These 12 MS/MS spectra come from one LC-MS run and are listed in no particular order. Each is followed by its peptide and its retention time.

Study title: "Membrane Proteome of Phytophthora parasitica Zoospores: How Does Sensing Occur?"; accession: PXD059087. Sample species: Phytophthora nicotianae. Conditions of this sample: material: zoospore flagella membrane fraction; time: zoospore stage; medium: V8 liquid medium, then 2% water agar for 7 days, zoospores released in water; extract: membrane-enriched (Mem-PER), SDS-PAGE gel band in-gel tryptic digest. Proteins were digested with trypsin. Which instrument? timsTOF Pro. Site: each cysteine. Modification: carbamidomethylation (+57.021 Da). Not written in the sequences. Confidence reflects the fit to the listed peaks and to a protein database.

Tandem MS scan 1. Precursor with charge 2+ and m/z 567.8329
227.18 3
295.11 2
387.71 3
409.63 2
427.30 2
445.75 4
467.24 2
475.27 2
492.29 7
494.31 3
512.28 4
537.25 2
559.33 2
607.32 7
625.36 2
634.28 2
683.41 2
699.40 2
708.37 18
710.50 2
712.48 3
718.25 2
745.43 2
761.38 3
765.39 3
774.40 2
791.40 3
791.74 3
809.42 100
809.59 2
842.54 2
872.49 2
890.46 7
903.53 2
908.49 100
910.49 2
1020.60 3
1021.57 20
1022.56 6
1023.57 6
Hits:
1. ILVTTDLFGR | 99%
Marked peaks:
227.18 3 ?
295.11 2 ?
387.71 3 ?
409.63 2 ?
427.30 2 b4
445.75 4 y8-H2O++
467.24 2 ?
475.27 2 y4-NH3
492.29 7 y4
494.31 3 ?
512.28 4 ?
537.25 2 ?
559.33 2 ?
607.32 7 y5
625.36 2 b6-H2O
634.28 2 ?
683.41 2 ?
699.40 2 ?
708.37 18 y6
710.50 2 ?
712.48 3 ?
718.25 2 ?
745.43 2 ?
761.38 3 ?
765.39 3 ?
774.40 2 ?
791.40 3 y7-H2O
791.74 3 ?
809.42 100 y7
809.59 2 ?
842.54 2 ?
872.49 2 ?
890.46 7 ?
903.53 2 b8
908.49 100 y8
910.49 2 ?
1020.60 3 ?
1021.57 20 y9
1022.56 6 ?
1023.57 6 ?
Recorded at 33.0 min

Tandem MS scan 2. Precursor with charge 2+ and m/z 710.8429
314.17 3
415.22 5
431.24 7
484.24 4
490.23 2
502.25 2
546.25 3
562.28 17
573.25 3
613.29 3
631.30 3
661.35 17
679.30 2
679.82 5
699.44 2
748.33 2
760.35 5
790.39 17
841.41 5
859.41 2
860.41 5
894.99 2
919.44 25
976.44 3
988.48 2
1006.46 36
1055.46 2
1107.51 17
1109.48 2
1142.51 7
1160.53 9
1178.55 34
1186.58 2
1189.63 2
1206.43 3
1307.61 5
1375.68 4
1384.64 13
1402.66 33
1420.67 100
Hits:
1. LEATSEEVMNAAR | 99%
Marked peaks:
314.17 3 b3
415.22 5 b4
431.24 7 y4
484.24 4 b5-H2O
490.23 2 ?
502.25 2 b5
546.25 3 ?
562.28 17 y5
573.25 3 ?
613.29 3 b6-H2O
631.30 3 b6
661.35 17 y6
679.30 2 ?
679.82 5 ?
699.44 2 ?
748.33 2 ?
760.35 5 b7
790.39 17 y7
841.41 5 b8-H2O
859.41 2 b8
860.41 5 ?
894.99 2 ?
919.44 25 y8
976.44 3 ?
988.48 2 ?
1006.46 36 y9
1055.46 2 ?
1107.51 17 y10
1109.48 2 ?
1142.51 7 ?
1160.53 9 y11-H2O
1178.55 34 y11
1186.58 2 ?
1189.63 2 ?
1206.43 3 ?
1307.61 5 y12
1375.68 4 ?
1384.64 13 ?
1402.66 33 ?
1420.67 100 ?
Recorded at 18.6 min

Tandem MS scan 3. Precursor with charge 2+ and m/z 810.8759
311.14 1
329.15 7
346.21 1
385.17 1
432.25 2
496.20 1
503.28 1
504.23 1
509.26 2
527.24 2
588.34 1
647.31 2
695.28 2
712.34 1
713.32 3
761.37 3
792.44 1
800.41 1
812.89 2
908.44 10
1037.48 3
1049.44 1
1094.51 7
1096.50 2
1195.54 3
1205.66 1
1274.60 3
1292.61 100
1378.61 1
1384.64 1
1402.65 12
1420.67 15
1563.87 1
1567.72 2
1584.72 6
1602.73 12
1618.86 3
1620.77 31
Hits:
1. EAQPTGEFEEASTPK | 99%
Marked peaks:
311.14 1 b3-H2O
329.15 7 b3
346.21 1 ?
385.17 1 internal-PTGE
432.25 2 y4
496.20 1 ?
503.28 1 y5
504.23 1 ?
509.26 2 ?
527.24 2 b5
588.34 1 ?
647.31 2 ?
695.28 2 ?
712.34 1 ?
713.32 3 b7
761.37 3 y7
792.44 1 ?
800.41 1 ?
812.89 2 ?
908.44 10 y8
1037.48 3 y9
1049.44 1 ?
1094.51 7 y10
1096.50 2 ?
1195.54 3 y11
1205.66 1 ?
1274.60 3 y12-H2O
1292.61 100 y12
1378.61 1 ?
1384.64 1 ?
1402.65 12 y13-H2O
1420.67 15 y13
1563.87 1 ?
1567.72 2 ?
1584.72 6 ?
1602.73 12 ?
1618.86 3 ?
1620.77 31 ?
Recorded at 15.6 min

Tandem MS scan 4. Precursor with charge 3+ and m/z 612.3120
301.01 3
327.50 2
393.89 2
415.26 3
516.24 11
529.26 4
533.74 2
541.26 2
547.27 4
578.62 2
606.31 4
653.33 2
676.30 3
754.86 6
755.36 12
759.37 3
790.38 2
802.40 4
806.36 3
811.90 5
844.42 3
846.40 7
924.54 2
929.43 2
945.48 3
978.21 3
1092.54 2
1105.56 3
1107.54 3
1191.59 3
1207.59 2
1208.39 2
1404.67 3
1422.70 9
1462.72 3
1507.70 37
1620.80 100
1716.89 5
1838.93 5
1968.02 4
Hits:
1. TLLSDNVFVSKDPEDR | 99%
Marked peaks:
301.01 3 ?
327.50 2 ?
393.89 2 ?
415.26 3 b4
516.24 11 y4
529.26 4 ?
533.74 2 ?
541.26 2 ?
547.27 4 ?
578.62 2 ?
606.31 4 precursor-H2O+++
653.33 2 y11++
676.30 3 ?
754.86 6 ?
755.36 12 ?
759.37 3 y6
790.38 2 ?
802.40 4 y14-NH3++
806.36 3 ?
811.90 5 ?
844.42 3 ?
846.40 7 y7
924.54 2 ?
929.43 2 ?
945.48 3 y8
978.21 3 ?
1092.54 2 y9
1105.56 3 ?
1107.54 3 ?
1191.59 3 y10
1207.59 2 ?
1208.39 2 ?
1404.67 3 ?
1422.70 9 ?
1462.72 3 ?
1507.70 37 y13
1620.80 100 y14
1716.89 5 y15-NH3
1838.93 5 ?
1968.02 4 ?
Recorded at 27.6 min

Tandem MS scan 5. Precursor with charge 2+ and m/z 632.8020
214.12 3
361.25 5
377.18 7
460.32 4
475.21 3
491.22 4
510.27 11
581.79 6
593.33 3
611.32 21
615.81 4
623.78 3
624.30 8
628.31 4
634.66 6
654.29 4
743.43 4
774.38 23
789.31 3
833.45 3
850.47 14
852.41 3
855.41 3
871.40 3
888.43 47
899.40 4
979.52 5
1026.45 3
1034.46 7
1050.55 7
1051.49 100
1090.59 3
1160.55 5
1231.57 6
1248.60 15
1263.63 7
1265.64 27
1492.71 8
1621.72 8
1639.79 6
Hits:
1. NVYNYTTSFR | 99%
Marked peaks:
214.12 3 b2
361.25 5 ?
377.18 7 b3
460.32 4 ?
475.21 3 ?
491.22 4 ?
510.27 11 y4
581.79 6 ?
593.33 3 ?
611.32 21 y5
615.81 4 ?
623.78 3 ?
624.30 8 ?
628.31 4 ?
634.66 6 ?
654.29 4 b5
743.43 4 ?
774.38 23 y6
789.31 3 ?
833.45 3 ?
850.47 14 ?
852.41 3 ?
855.41 3 ?
871.40 3 y7-NH3
888.43 47 y7
899.40 4 ?
979.52 5 ?
1026.45 3 ?
1034.46 7 y8-NH3
1050.55 7 ?
1051.49 100 y8
1090.59 3 ?
1160.55 5 ?
1231.57 6 ?
1248.60 15 ?
1263.63 7 ?
1265.64 27 ?
1492.71 8 ?
1621.72 8 ?
1639.79 6 ?
Recorded at 21.1 min

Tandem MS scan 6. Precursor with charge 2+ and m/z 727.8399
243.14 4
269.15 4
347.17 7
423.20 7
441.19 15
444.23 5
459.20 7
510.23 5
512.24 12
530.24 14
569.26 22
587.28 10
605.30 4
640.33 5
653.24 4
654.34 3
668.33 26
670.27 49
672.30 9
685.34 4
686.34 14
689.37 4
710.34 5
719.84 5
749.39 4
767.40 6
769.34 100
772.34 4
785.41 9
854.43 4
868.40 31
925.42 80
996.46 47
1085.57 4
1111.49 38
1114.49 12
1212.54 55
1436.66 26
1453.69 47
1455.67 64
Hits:
1. ELTDAGVVCYGDR | 99%
Marked peaks:
243.14 4 b2
269.15 4 ?
347.17 7 y3
423.20 7 ?
441.19 15 b4-H2O
444.23 5 ?
459.20 7 b4
510.23 5 y4
512.24 12 b5-H2O
530.24 14 b5
569.26 22 b6-H2O
587.28 10 b6
605.30 4 ?
640.33 5 ?
653.24 4 y5-NH3
654.34 3 ?
668.33 26 b7-H2O
670.27 49 y5
672.30 9 ?
685.34 4 ?
686.34 14 b7
689.37 4 ?
710.34 5 ?
719.84 5 ?
749.39 4 ?
767.40 6 b8-H2O
769.34 100 y6
772.34 4 ?
785.41 9 b8
854.43 4 ?
868.40 31 y7
925.42 80 y8
996.46 47 y9
1085.57 4 ?
1111.49 38 y10
1114.49 12 ?
1212.54 55 y11
1436.66 26 ?
1453.69 47 ?
1455.67 64 ?
Recorded at 21.4 min

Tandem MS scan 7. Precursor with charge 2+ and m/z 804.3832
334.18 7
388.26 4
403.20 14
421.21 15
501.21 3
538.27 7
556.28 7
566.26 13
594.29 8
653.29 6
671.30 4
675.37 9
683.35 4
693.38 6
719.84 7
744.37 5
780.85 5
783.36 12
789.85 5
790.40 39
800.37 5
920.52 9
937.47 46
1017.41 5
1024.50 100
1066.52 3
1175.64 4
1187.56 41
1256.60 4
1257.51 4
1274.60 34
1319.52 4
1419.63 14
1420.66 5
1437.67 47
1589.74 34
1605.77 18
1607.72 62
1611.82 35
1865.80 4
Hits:
1. GIYSYSFDDATGALK | 99%
Marked peaks:
334.18 7 b3
388.26 4 y4
403.20 14 b4-H2O
421.21 15 b4
501.21 3 ?
538.27 7 ?
556.28 7 ?
566.26 13 b5-H2O
594.29 8 y11++
653.29 6 b6-H2O
671.30 4 b6
675.37 9 y7
683.35 4 ?
693.38 6 ?
719.84 7 ?
744.37 5 ?
780.85 5 ?
783.36 12 ?
789.85 5 ?
790.40 39 y8
800.37 5 b7-H2O
920.52 9 ?
937.47 46 y9
1017.41 5 ?
1024.50 100 y10
1066.52 3 ?
1175.64 4 ?
1187.56 41 y11
1256.60 4 y12-H2O
1257.51 4 ?
1274.60 34 y12
1319.52 4 ?
1419.63 14 ?
1420.66 5 ?
1437.67 47 y13
1589.74 34 ?
1605.77 18 ?
1607.72 62 ?
1611.82 35 ?
1865.80 4 ?
Recorded at 30.8 min

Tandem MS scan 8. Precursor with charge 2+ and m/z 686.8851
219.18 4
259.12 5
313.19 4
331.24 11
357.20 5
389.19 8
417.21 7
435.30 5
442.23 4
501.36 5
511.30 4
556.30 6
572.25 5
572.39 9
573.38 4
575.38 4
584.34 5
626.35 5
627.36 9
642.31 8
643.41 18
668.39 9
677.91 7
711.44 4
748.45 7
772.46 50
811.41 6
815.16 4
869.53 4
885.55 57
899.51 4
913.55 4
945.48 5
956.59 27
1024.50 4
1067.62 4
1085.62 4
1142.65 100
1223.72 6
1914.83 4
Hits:
1. MVGEALEAAAVLAK | 99%
Marked peaks:
219.18 4 ?
259.12 5 ?
313.19 4 internal-AAAV
331.24 11 y3
357.20 5 ?
389.19 8 ?
417.21 7 ?
435.30 5 ?
442.23 4 ?
501.36 5 ?
511.30 4 ?
556.30 6 ?
572.25 5 ?
572.39 9 y6
573.38 4 ?
575.38 4 ?
584.34 5 ?
626.35 5 ?
627.36 9 ?
642.31 8 ?
643.41 18 y7
668.39 9 ?
677.91 7 ?
711.44 4 ?
748.45 7 ?
772.46 50 y8
811.41 6 ?
815.16 4 ?
869.53 4 ?
885.55 57 y9
899.51 4 ?
913.55 4 ?
945.48 5 ?
956.59 27 y10
1024.50 4 b11-H2O
1067.62 4 y11-H2O
1085.62 4 y11
1142.65 100 y12
1223.72 6 y13-H2O
1914.83 4 ?
Recorded at 32.8 min

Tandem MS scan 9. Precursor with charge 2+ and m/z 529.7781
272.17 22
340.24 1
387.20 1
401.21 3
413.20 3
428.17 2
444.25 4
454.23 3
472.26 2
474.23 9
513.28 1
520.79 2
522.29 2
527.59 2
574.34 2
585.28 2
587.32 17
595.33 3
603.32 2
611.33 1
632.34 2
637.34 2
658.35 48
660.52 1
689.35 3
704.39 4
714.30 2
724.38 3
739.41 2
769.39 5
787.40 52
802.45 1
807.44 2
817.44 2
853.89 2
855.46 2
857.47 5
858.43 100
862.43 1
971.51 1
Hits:
1. SIAEAISDPR | 99%
Marked peaks:
272.17 22 y2
340.24 1 ?
387.20 1 y3
401.21 3 b4
413.20 3 internal-ISDP
428.17 2 ?
444.25 4 ?
454.23 3 b5-H2O
472.26 2 ?
474.23 9 y4
513.28 1 ?
520.79 2 ?
522.29 2 ?
527.59 2 ?
574.34 2 ?
585.28 2 ?
587.32 17 y5
595.33 3 ?
603.32 2 ?
611.33 1 ?
632.34 2 ?
637.34 2 ?
658.35 48 y6
660.52 1 ?
689.35 3 ?
704.39 4 ?
714.30 2 ?
724.38 3 ?
739.41 2 ?
769.39 5 b8-H2O
787.40 52 b8
802.45 1 ?
807.44 2 ?
817.44 2 ?
853.89 2 ?
855.46 2 ?
857.47 5 ?
858.43 100 y8
862.43 1 ?
971.51 1 y9
Recorded at 16.7 min

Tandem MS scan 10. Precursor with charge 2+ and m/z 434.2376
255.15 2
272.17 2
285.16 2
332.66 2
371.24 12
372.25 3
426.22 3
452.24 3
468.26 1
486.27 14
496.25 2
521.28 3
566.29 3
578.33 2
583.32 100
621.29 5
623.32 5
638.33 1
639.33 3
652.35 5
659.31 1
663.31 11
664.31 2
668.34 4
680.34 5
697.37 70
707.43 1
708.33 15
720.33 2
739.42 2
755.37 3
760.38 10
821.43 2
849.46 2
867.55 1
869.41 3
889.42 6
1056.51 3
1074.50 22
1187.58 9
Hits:
1. GINPDVPR | 99%
Marked peaks:
255.15 2 y2-NH3
272.17 2 y2
285.16 2 b3
332.66 2 ?
371.24 12 y3
372.25 3 ?
426.22 3 ?
452.24 3 ?
468.26 1 y4-H2O
486.27 14 y4
496.25 2 ?
521.28 3 ?
566.29 3 y5-NH3
578.33 2 ?
583.32 100 y5
621.29 5 ?
623.32 5 ?
638.33 1 ?
639.33 3 ?
652.35 5 ?
659.31 1 ?
663.31 11 ?
664.31 2 ?
668.34 4 ?
680.34 5 y6-NH3
697.37 70 y6
707.43 1 ?
708.33 15 ?
720.33 2 ?
739.42 2 ?
755.37 3 ?
760.38 10 ?
821.43 2 ?
849.46 2 ?
867.55 1 ?
869.41 3 ?
889.42 6 ?
1056.51 3 ?
1074.50 22 ?
1187.58 9 ?
Probably co-isolated: IIGQEHYDVAR (3+), giving y5 623.32, y6 760.38, y7 889.42, y9 1074.50
Recorded at 12.0 min

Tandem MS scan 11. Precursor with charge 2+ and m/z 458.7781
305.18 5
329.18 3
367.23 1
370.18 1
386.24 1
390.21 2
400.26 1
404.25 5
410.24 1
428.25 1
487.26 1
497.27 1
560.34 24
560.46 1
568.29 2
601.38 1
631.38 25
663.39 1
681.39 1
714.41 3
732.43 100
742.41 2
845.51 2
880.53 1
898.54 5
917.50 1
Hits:
1. AITAGVVSAK | 99%
Marked peaks:
305.18 5 y3
329.18 3 internal-TAGV
367.23 1 ?
370.18 1 ?
386.24 1 y4-H2O
390.21 2 ?
400.26 1 ?
404.25 5 y4
410.24 1 ?
428.25 1 ?
487.26 1 ?
497.27 1 ?
560.34 24 y6
560.46 1 ?
568.29 2 ?
601.38 1 ?
631.38 25 y7
663.39 1 ?
681.39 1 b8-H2O
714.41 3 y8-H2O
732.43 100 y8
742.41 2 ?
845.51 2 y9
880.53 1 ?
898.54 5 ?
917.50 1 ?
Recorded at 12.5 min

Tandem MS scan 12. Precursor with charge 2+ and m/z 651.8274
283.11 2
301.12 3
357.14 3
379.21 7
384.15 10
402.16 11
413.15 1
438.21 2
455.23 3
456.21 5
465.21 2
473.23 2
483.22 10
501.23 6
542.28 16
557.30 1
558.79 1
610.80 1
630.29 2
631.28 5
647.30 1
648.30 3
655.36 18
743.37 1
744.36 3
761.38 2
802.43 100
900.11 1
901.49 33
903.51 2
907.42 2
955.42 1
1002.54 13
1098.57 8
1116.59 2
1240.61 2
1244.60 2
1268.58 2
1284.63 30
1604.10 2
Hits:
1. DANTVFLYGFR | 99%
Marked peaks:
283.11 2 b3-H2O
301.12 3 b3
357.14 3 ?
379.21 7 y3
384.15 10 b4-H2O
402.16 11 b4
413.15 1 ?
438.21 2 ?
455.23 3 ?
456.21 5 ?
465.21 2 ?
473.23 2 a5
483.22 10 b5-H2O
501.23 6 b5
542.28 16 y4
557.30 1 ?
558.79 1 y9++
610.80 1 ?
630.29 2 b6-H2O
631.28 5 b6-NH3
647.30 1 ?
648.30 3 b6
655.36 18 y5
743.37 1 b7-H2O
744.36 3 b7-NH3
761.38 2 b7
802.43 100 y6
900.11 1 ?
901.49 33 y7
903.51 2 ?
907.42 2 b8-NH3
955.42 1 ?
1002.54 13 y8
1098.57 8 y9-H2O
1116.59 2 y9
1240.61 2 ?
1244.60 2 ?
1268.58 2 ?
1284.63 30 ?
1604.10 2 ?
Recorded at 34.6 min